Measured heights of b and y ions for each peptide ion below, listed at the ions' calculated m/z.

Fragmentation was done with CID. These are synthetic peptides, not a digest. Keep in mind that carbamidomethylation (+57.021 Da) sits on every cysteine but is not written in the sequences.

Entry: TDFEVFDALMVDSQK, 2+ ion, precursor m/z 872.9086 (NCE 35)
275.171; 1 <y2>
362.203; 15 <y3>
364.150; 6 <b3>
477.230; 52 <y4>
493.193; 14 <b4>
576.299; 33 <y5>
577.282; 7 <y10^2>
592.261; 31 <b5>
626.816; 3 <y11^2>
691.337; 2 <y12^2>
707.339; 72 <y6>
739.330; 19 <b6>
764.871; 26 <y13^2>
820.423; 37 <y7>
822.385; 4 <y14^2>
854.357; 30 <b7>
891.460; 23 <y8>
925.394; 21 <b8>
1006.487; 45 <y9>
1038.478; 44 <b9>
1153.556; 100 <y10>
1169.518; 33 <b10>
1252.624; 26 <y11>
1268.587; 45 <b11>
1381.667; 7 <y12>
1383.614; 16 <b12>
1470.646; 4 <b13>
1528.735; 2 <y13>
1598.704; 4 <b14>

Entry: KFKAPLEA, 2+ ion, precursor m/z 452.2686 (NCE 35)
219.098; 6 <y2>
276.171; 7 <b2>
343.223; 8 <b6^2>
404.266; 7 <b3>
407.745; 100 <b7^2>
429.234; 23 <y4>
475.303; 6 <b4>
500.271; 11 <y5>
628.366; 15 <y6>
685.440; 23 <b6>
775.435; 68 <y7>
814.482; 3 <b7>

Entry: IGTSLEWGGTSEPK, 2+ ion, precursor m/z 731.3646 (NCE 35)
244.166; 22 <y2>
272.160; 3 <b3>
359.193; 7 <b4>
373.208; 6 <y3>
431.209; 2 <y8^2>
460.240; 14 <y4>
472.277; 10 <b5>
561.288; 8 <y5>
595.788; 2 <y11^2>
601.319; 18 <b6>
618.309; 28 <y6>
646.312; 13 <y12^2>
674.823; 8 <y13^2>
675.331; 93 <y7>
787.398; 19 <b7>
844.420; 10 <b8>
861.410; 100 <y8>
901.441; 2 <b9>
990.453; 93 <y9>
1002.489; 4 <b10>
1089.521; 6 <b11>
1103.537; 22 <y10>
1190.569; 17 <y11>
1218.564; 29 <b12>
1291.616; 2 <y12>
1315.616; 1 <b13>
1348.638; 4 <y13>

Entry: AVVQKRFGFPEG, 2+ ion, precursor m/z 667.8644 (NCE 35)
270.181; 5 <b3>
302.135; 50 <y3>
398.240; 3 <b4>
405.201; 1 <y7^2>
415.256; 1 <b7^2>
443.767; 1 <b8^2>
449.203; 9 <y4>
469.248; 2 <y8^2>
506.225; 2 <y5>
517.301; 7 <b9^2>
526.335; 4 <b5>
533.277; 16 <y9^2>
565.827; 10 <b10^2>
582.812; 100 <y10^2>
630.348; 43 <b11^2>
632.346; 18 <y11^2>
653.293; 14 <y6>
682.436; 16 <b6>
809.394; 36 <y7>
829.504; 11 <b7>
886.526; 15 <b8>
937.489; 29 <y8>
1033.594; 99 <b9>
1065.548; 20 <y9>
1164.616; 11 <y10>

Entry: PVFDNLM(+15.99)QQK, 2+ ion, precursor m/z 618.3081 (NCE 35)
197.128; 13 <b2>
275.171; 3 <y2>
344.197; 7 <b3>
389.200; 2 <y6^2>
403.230; 6 <y3>
446.713; 2 <y7^2>
459.224; 21 <b4>
520.247; 14 <y8^2>
550.265; 41 <y4>
569.782; 13 <y9^2>
573.267; 14 <b5>
663.349; 13 <y5>
686.351; 15 <b6>
777.392; 33 <y6>
833.386; 29 <b7>
892.419; 30 <y7>
961.445; 4 <b8>
1039.488; 100 <y8>
1089.503; 9 <b9>
1138.556; 6 <y9>

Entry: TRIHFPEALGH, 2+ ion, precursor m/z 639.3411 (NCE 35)
213.098; 22 <y2>
258.156; 8 <b2>
326.182; 11 <y3>
328.187; 2 <b5^2>
371.240; 5 <b3>
376.714; 1 <b6^2>
385.695; 6 <y7^2>
397.219; 19 <y4>
441.235; 8 <b7^2>
454.225; 7 <y8^2>
476.754; 28 <b8^2>
508.299; 54 <b4>
510.767; 3 <y9^2>
526.262; 9 <y5>
533.296; 17 <b9^2>
561.806; 26 <b10^2>
588.817; 5 <y10^2>
623.315; 100 <y6>
655.367; 86 <b5>
752.420; 5 <b6>
770.383; 36 <y7>
881.463; 30 <b7>
907.442; 6 <y8>
952.500; 24 <b8>
1020.526; 9 <y9>
1065.584; 66 <b9>
1122.605; 85 <b10>

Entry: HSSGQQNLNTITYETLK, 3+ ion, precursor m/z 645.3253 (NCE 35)
225.098; 4 <b2>
260.197; 2 <y2>
313.138; 7 <b6^2>
361.245; 20 <y3>
369.152; 4 <b4>
370.160; 25 <b7^2>
426.702; 86 <b8^2>
434.245; 5 <y7^2>
483.723; 9 <b9^2>
484.769; 9 <y8^2>
490.287; 14 <y4>
497.210; 11 <b5>
534.247; 50 <b10^2>
541.790; 7 <y9^2>
590.789; 41 <b11^2>
598.332; 4 <y10^2>
625.269; 14 <b6>
653.350; 29 <y5>
719.383; 5 <y12^2>
722.844; 5 <b13^2>
739.312; 34 <b7>
754.398; 100 <y6>
787.366; 12 <b14^2>
837.890; 5 <b15^2>
852.396; 12 <b8>
867.482; 34 <y7>
894.432; 11 <b16^2>
966.439; 21 <b9>
968.530; 20 <y8>
1067.486; 7 <b10>
1082.573; 32 <y9>
1195.657; 2 <y10>

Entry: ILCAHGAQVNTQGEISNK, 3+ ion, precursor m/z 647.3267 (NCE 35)
227.175; 12 <b2>
261.156; 12 <y2>
295.661; 6 <y5^2>
326.665; 3 <b6^2>
348.188; 56 <y3>
362.184; 6 <b7^2>
387.206; 12 <b3>
388.201; 12 <y7^2>
426.213; 32 <b8^2>
438.725; 24 <y8^2>
458.243; 6 <b4>
461.272; 71 <y4>
475.747; 68 <b9^2>
495.746; 24 <y9^2>
532.769; 76 <b10^2>
545.280; 24 <y10^2>
583.293; 47 <b11^2>
590.314; 15 <y5>
595.302; 9 <b5>
609.310; 18 <y11^2>
673.339; 3 <y13^2>
675.833; 12 <b13^2>
723.361; 18 <b7>
740.354; 38 <b14^2>
741.868; 12 <y14^2>
775.394; 62 <y7>
777.387; 12 <y15^2>
796.896; 68 <b15^2>
840.412; 29 <b16^2>
851.419; 38 <b8>
857.402; 100 <y16^2>
876.442; 47 <y8>
897.434; 62 <b17^2>
913.944; 3 <y17^2>
950.488; 53 <b9>
990.485; 35 <y9>
1064.531; 29 <b10>
1089.553; 6 <y10>
1165.578; 6 <b11>

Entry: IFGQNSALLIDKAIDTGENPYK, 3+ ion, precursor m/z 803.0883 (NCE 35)
261.160; 3 <b2>
407.229; 1 <y3>
618.317; 1 <y11^2>
675.830; 3 <y12^2>
686.385; 2 <b13^2>
707.336; 3 <y6>
732.372; 4 <y13^2>
808.384; 2 <y7>
845.457; 3 <y15^2>
880.975; 3 <y16^2>
923.411; 9 <y8>
924.491; 10 <y17^2>
944.520; 2 <b9>
981.513; 12 <y18^2>
1001.018; 1 <b19^2>
1036.495; 4 <y9>
1045.542; 3 <y19^2>
1057.604; 2 <b10>
1074.053; 100 <y20^2>
1107.532; 1 <y10>
1147.587; 14 <y21^2>

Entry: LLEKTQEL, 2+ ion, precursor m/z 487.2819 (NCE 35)
227.175; 36 <b2>
242.660; 8 <b4^2>
261.145; 4 <y2>
356.218; 13 <b3>
357.213; 3 <b6^2>
374.198; 4 <y6^2>
389.203; 2 <y3>
421.735; 38 <b7^2>
430.740; 9 <y7^2>
585.361; 2 <b5>
618.346; 13 <y5>
713.419; 13 <b6>
747.388; 100 <y6>
842.462; 21 <b7>
860.472; 7 <y7>

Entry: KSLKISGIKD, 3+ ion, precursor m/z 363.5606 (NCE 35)
134.045; 1 <y1>
260.142; 1 <y5^2>
285.702; 2 <b5^2>
316.684; 3 <y6^2>
357.729; 100 <b7^2>
432.245; 3 <y4>
437.274; 2 <y8^2>
457.313; 3 <b4>
478.319; 1 <b9^2>
480.790; 20 <y9^2>
519.277; 5 <y5>